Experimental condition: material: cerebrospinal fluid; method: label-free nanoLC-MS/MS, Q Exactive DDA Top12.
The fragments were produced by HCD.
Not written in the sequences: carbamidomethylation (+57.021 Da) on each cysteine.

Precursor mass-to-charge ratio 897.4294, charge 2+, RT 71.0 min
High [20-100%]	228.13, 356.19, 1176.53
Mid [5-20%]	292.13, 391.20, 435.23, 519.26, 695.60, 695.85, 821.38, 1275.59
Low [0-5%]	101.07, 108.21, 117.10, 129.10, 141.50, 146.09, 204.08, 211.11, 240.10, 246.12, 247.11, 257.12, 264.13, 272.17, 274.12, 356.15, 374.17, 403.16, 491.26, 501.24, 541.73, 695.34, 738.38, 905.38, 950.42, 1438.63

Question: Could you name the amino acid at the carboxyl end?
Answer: Arginine, symbol R.

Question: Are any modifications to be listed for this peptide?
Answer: The answer is no.

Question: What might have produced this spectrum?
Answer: {"VQQYVPEEWAEYPR": 0.99}

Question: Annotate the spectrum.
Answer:
immonium Q	101.07
b2-NH3	211.11
b2	228.13
int(QQ)	257.12
int(QY-CO)	264.13
y2	272.17
int(QY)	292.13
b3	356.19
int(QYV)	391.20
y3	435.23
a4	491.26
b4-H2O	501.24
b4	519.26
y6	821.38
y7	950.42
y9	1176.53
y10	1275.59

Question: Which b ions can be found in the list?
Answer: b2, b3 and b4.